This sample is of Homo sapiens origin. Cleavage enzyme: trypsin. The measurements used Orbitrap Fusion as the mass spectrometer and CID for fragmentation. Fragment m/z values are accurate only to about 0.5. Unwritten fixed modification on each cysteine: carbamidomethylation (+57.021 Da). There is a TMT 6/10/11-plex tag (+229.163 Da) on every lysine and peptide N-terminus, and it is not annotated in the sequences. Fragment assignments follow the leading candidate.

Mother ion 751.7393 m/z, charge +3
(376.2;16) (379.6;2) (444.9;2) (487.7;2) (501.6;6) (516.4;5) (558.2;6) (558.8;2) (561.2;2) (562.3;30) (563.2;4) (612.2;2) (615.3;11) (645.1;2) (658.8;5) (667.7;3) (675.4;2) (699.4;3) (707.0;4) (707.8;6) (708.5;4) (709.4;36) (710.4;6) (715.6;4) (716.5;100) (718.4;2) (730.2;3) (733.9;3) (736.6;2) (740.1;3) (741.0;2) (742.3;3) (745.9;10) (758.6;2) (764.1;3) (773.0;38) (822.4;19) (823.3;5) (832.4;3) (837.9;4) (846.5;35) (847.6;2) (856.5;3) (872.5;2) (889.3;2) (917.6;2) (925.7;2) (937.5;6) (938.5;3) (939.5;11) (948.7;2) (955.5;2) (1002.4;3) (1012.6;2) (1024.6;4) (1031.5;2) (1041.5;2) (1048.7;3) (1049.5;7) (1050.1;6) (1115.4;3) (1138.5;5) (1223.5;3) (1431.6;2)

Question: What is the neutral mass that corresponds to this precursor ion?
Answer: Take the m/z, subtract 1.00728, multiply what remains by 3, and you get 2252.196 Da.

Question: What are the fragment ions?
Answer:
y_1 +K	376.2
y_2 +W	562.3
y_3 +F	709.4
y_4 +I	822.4
y_5 +D	937.5
y_6 +S	1024.6
y_7 +N	1138.5
b_4++	379.6
b_5 +M	889.3
b_6 +L	1002.4
b_7++ +L	558.2
b_8++ +N	615.3
b_9++ +S	658.8
b_10 +D	1431.6
b_10++	716.5
b_11++ +I	773.0
b_12++ +F	846.5
b_13++ +W	939.5
p-H2O+++	745.9
y_2 M+1	563.2
y_3 M+1	710.4
y_4 M+1	823.3
y_5 M+1	938.5

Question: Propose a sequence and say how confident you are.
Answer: NREEMLLNSDIFWK, probability 99%

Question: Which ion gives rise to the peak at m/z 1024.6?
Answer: Peak m/z 1024.6 -> y_6: the last 6 residues (SDIFWK), charge 1+.

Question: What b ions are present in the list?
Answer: b4, b5, b6, b7, b8, b9, b10, b11, b12 and b13.

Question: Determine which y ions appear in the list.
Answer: y1, y2, y3, y4, y5, y6 and y7.